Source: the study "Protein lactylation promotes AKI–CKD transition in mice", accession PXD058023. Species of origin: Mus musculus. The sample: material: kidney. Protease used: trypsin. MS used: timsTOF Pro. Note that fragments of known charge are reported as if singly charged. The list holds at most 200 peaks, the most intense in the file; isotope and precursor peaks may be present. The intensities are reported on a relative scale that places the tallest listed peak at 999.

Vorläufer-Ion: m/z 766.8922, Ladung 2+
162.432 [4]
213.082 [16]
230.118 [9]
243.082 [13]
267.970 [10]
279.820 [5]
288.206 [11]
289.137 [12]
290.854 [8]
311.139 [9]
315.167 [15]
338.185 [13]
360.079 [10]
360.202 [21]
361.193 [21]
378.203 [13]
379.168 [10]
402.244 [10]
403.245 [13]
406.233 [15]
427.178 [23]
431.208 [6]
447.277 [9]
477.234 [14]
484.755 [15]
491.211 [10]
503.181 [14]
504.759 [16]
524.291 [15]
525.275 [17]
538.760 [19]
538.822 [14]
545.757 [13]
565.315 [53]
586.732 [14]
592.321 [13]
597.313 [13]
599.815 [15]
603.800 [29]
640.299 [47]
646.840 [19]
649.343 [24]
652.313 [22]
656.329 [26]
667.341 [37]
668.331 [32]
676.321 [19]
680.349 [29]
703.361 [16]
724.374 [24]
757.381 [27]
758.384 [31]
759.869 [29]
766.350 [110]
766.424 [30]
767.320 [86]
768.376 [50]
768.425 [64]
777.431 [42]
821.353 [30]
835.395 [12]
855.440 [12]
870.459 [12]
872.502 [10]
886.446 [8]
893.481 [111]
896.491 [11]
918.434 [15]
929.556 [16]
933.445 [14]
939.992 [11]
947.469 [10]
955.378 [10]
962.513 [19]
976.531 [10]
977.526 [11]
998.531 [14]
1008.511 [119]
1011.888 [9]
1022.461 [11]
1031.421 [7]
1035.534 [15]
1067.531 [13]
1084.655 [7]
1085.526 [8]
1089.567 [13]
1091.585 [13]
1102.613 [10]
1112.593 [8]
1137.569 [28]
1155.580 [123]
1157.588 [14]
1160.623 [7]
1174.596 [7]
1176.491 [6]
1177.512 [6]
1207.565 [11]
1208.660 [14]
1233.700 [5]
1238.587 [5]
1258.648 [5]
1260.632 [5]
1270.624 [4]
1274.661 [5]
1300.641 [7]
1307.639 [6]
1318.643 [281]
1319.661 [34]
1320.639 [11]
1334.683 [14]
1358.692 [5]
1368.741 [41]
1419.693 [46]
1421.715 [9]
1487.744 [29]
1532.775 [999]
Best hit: ITYFDK[+86.0368]NYNLR (confidence 0.90)
Modified residues: hydroxyisobutyrylation on K6 | Theoretical neutral mass: 1531.7671 Da | Explained intensity: 53% | Backbone bonds with an ion: 8 of 10 | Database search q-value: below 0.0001 | Protein's organism: Mus musculus
Peaks accounted for: y2 = 288.206 | b3 = 378.203 | y3 = 402.244 | int. FDK[+86.0368] = 477.234 | y7^2+ = 504.759 | b4 = 525.275 | y4 = 565.315 | b5 = 640.299 | precursor-NH3^2+ = 758.384 | y6 = 893.481 | y7 = 1008.511 | y8-H2O = 1137.569 | y8 = 1155.580 | y9-H2O = 1300.641 | y9 = 1318.643 | y10 = 1419.693 | precursor = 1532.775